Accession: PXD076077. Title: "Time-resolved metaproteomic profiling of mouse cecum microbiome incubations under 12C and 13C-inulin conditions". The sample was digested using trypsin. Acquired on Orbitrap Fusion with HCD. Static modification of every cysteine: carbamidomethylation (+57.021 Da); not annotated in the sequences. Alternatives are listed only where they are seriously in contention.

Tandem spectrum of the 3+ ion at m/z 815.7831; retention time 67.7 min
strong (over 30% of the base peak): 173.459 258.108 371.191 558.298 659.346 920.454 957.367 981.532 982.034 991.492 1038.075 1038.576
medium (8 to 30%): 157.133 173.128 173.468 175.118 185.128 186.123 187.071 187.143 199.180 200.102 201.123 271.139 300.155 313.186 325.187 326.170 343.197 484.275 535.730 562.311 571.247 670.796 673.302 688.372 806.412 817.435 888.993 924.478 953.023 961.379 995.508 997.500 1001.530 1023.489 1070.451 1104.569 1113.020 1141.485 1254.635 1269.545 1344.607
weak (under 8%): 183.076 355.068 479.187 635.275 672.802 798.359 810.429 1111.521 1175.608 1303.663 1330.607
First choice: ADALLGGATYSTADTVRPALQLIK
ID confidence: high, 90%
Elemental formula: C108H181N29O35
Monoisotopic mass: 2444.3275 Da
Intensity explained: 37%
Backbone bonds with an ion: 7 of 23
Neutral mass: 2444.327 Da
Annotation:
  187.071 b2
  187.143 y3^2
  258.108 b3
  300.155 internal DAL
  313.186 internal ALQ
  343.197 a4
  371.191 b4
  484.275 b5
  888.993 y16^2
  953.023 y18^2
  981.532 y19^2
  982.034 y19^2+i
  1038.075 y20^2
  1038.576 y20^2+i